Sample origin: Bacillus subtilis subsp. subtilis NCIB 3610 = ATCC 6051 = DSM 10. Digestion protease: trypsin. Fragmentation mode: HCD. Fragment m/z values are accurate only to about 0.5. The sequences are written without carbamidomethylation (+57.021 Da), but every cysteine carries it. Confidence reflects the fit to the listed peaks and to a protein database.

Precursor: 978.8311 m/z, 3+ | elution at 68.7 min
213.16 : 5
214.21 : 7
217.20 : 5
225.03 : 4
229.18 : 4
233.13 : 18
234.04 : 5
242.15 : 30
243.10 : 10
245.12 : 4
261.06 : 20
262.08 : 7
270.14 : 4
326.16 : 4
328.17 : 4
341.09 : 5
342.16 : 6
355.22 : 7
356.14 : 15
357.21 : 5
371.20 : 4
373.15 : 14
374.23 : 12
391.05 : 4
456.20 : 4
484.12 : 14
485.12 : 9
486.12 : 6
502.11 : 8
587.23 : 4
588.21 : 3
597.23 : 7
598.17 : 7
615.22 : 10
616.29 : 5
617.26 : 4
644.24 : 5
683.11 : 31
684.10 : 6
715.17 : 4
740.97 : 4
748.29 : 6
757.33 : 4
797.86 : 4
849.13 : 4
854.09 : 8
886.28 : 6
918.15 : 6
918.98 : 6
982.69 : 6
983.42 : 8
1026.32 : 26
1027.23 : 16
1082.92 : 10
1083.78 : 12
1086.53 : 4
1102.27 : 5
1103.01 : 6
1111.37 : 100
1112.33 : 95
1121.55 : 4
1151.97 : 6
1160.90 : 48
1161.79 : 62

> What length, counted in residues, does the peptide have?
Number of residues: 26.

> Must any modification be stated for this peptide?
No modifications to list.

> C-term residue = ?
R (arginine).

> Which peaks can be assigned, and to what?
ion	m/z
y7	748.29
y10 +PFE	1121.55
y12++ +RS	683.11
y16++	918.15
y17++ +E	982.69
y18++ +S	1026.32
y19++ +L	1082.92
y20++ +G	1111.37
y21++ +V	1160.90
b2 +EM	261.06
b4 +LQ	502.11
b5 +L	615.22
b3-H2O	356.14
b4-H2O	484.12
b5-H2O	597.23
a2	233.13
b3-H2O M+1	357.21
b5 M+1	616.29

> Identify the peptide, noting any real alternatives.
EMLQLVGLSEELLDRSPFELSGGQMR
Reliability: very strong

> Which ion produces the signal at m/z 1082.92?
The identity of the m/z 1082.92 peak is y19++: the last 19 residues (LSEELLDRSPFELSGGQMR), charge 2+.